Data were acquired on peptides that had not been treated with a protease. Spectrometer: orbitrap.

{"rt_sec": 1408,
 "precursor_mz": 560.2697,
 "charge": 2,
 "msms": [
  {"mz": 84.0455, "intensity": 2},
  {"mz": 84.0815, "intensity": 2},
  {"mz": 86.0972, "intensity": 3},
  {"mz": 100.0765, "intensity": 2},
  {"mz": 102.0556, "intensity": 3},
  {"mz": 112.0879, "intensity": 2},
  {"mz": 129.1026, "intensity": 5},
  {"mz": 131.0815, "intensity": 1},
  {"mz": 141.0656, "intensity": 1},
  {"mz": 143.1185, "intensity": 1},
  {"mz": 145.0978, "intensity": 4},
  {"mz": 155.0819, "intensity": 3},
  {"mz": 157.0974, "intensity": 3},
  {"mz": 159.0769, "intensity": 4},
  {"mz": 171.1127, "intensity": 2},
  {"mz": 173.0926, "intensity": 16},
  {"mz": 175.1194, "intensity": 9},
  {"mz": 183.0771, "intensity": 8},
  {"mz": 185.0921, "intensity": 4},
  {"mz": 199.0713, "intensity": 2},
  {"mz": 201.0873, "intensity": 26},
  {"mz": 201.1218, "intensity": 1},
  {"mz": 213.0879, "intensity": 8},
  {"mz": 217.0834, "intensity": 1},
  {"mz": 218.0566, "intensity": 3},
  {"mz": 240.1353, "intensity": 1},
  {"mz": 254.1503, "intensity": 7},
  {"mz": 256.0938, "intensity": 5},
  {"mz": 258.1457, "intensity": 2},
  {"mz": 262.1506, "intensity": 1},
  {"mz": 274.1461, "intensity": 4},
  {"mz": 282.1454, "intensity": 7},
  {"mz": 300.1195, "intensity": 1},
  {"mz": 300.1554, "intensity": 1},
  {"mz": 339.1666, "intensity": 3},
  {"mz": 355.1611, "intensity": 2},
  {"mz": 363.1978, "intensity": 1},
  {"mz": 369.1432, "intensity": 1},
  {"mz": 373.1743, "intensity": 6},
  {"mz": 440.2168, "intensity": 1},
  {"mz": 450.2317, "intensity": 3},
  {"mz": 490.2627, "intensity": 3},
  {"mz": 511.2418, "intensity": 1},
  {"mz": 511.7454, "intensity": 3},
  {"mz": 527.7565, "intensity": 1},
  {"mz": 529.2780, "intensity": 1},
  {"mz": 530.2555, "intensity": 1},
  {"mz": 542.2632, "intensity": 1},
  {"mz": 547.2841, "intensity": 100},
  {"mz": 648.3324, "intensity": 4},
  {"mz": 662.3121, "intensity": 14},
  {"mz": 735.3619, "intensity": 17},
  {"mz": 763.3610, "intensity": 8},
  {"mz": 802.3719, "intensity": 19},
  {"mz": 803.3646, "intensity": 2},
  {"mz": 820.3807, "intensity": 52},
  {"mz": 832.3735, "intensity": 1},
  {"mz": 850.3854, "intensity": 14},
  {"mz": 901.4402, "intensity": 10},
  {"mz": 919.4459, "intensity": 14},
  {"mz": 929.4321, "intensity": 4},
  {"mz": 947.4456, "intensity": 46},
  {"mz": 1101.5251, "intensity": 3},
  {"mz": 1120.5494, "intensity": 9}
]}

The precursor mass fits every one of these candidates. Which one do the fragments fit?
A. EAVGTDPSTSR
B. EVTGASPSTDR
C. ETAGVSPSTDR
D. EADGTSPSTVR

Candidate A.

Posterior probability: 99%
Interpreted peaks:
547.2841,y5
820.3807,y8
201.0873,b2
802.3719,y8-H2O
173.0926,a2
919.4459,y9
662.3121,y6
901.4402,y9-H2O
175.1194,y1
763.3610,y7
213.0879,int DP
183.0771,b2-H2O
282.1454,b3-H2O
373.1743,y7-H2O++
129.1026,int VG-CO
274.1461,y5++
185.0921,int PS
159.0769,int GT
157.0974,int VG
102.0556,a1
450.2317,y4
339.1666,b4-H2O
112.0879,R-NH3 immonium
84.0455,E-H2O immonium
199.0713,int TD-H2O
258.1457,int VGT
171.1127,int AV
240.1353,int VGT-H2O
300.1554,b3
529.2780,y5-H2O
262.1506,y2
363.1978,y3
141.0656,int GT-H2O
131.0815,int GT-CO
217.0834,int TD
143.1185,int AV-CO
300.1195,int DPS
440.2168,b5-H2O
530.2555,y5-NH3